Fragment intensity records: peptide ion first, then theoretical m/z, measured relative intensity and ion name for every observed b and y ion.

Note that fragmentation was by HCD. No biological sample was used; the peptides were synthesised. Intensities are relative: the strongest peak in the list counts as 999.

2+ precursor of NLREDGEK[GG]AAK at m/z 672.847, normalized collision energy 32
147.113	549 y1
218.150	739 y2
289.187	370 y3
384.235	200 b3
528.757	110 b8 2+
531.325	290 y4
564.276	250 b9 2+
599.794	220 b10 2+
615.826	659 y10 2+
628.305	619 b5
717.389	260 y6
814.369	809 b7
961.458	150 y8
1056.507	470 b8
1127.544	569 b9
1198.581	999 b10

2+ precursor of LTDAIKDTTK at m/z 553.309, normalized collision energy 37
147.113	400 y1
215.139	390 b2
248.160	170 y2
330.166	280 b3
349.208	420 y3
353.211	50 y6 2+
388.729	270 y7 2+
401.203	370 b4
446.243	400 y8 2+
464.235	609 y4
496.767	559 y9 2+
514.287	40 b5
592.330	999 y5
705.414	490 y6
757.409	60 b7
776.451	569 y7
858.457	20 b8
891.478	919 y8
959.504	20 b9
992.526	490 y9

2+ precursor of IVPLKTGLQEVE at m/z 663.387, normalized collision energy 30
148.060	160 y1
213.160	300 b2
247.129	160 y2
310.213	10 b3
376.171	20 y3
504.230	20 y4
557.311	999 y10 2+
606.845	90 y11 2+
709.461	10 b7
775.383	50 y7
903.478	150 y8
1016.562	50 y9
1079.646	30 b10
1113.615	549 y10

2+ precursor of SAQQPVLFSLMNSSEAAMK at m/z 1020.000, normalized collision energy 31
159.076	300 b2
278.153	150 y2
287.135	679 b3
415.194	400 b4
420.228	240 y4
549.270	120 y5
611.315	170 b6
636.302	110 y6
723.334	190 y7
837.377	410 y8
968.418	340 y9
1081.502	230 y10
1168.534	739 y11
1315.602	679 y12
1428.686	390 y13
1624.807	999 y15

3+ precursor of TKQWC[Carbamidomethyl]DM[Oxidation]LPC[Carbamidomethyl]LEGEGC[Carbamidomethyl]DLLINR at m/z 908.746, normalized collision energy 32
175.119	140 y1
230.150	120 b2
289.162	350 y2
358.208	90 b3
402.246	400 y3
483.694	40 b7 2+
515.330	310 y4
540.236	30 b8 2+
544.288	90 b4
628.414	350 y5
668.778	50 b10 2+
704.318	90 b5
743.441	230 y6
774.861	30 y13 2+
823.387	300 y14 2+
903.472	200 y7
960.493	859 y8
966.381	140 b7
1079.465	480 b8
1089.536	190 y9
1146.557	999 y10
1275.600	460 y11
1336.548	80 b10
1388.684	200 y12
1449.632	30 b11
1645.767	80 y14

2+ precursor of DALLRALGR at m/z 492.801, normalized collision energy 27
175.119	60 y1
187.071	50 b2
232.140	30 y2
300.155	70 b3
345.224	20 y3
399.769	30 y7 2+
416.262	50 y4
435.288	999 y8 2+
569.341	30 b5
753.462	30 b7
810.483	60 b8

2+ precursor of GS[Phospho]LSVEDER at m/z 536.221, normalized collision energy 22
175.119	80 y1
225.027	40 b2
304.162	370 y2
338.111	10 b3
419.188	140 y3
424.211	50 y7 2+
425.143	30 b4
548.231	589 y4
647.299	420 y5
734.332	999 y6
847.416	80 y7

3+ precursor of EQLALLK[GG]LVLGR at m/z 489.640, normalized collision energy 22
175.119	30 y1
222.650	80 y4 2+
232.140	400 y2
258.108	140 b2
279.192	90 y5 2+
345.224	999 y3
371.193	40 b3
400.261	579 y6 2+
442.230	50 b4
444.293	809 y4
455.771	60 b7 2+
456.803	490 y7 2+
512.313	20 b8 2+
513.345	260 y8 2+
548.864	340 y9 2+
555.314	130 b5
557.377	709 y5
561.848	20 b9 2+
605.406	509 y10 2+
618.390	20 b10 2+
668.398	180 b6
799.515	50 y6
910.536	40 b7
912.599	20 y7

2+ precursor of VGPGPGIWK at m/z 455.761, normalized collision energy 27
147.113	30 y1
157.097	60 b2
300.679	20 y5 2+
311.171	10 b4
329.190	20 y6 2+
333.192	40 y2
377.716	999 y7 2+
406.227	190 y8 2+
600.350	80 y5
657.372	100 y6
754.425	90 y7
811.446	140 y8

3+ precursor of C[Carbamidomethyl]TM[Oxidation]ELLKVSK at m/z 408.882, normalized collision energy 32
147.113	989 y1
167.110	30 y3 2+
231.158	100 y4 2+
234.145	999 y2
262.086	210 b2
287.700	110 y5 2+
333.213	769 y3
344.242	130 y6 2+
408.763	230 y7 2+
409.121	200 b3
461.308	589 y4
482.281	350 y8 2+
532.805	170 y9 2+
538.164	390 b4
574.392	589 y5
651.248	110 b5
687.476	270 y6
816.519	240 y7

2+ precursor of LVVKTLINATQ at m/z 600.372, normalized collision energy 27
147.076	999 y1
213.160	350 b2
248.124	699 y2
312.228	60 b3
319.161	80 y3
433.204	100 y4
440.323	30 b4
441.295	130 b8 2+
476.813	120 b9 2+
494.295	10 y9 2+
527.337	80 b10 2+
541.371	40 b5
546.288	40 y5
654.455	90 b6
767.539	150 b7
881.582	70 b8
888.515	40 y8
952.619	140 b9
987.583	110 y9
1053.667	130 b10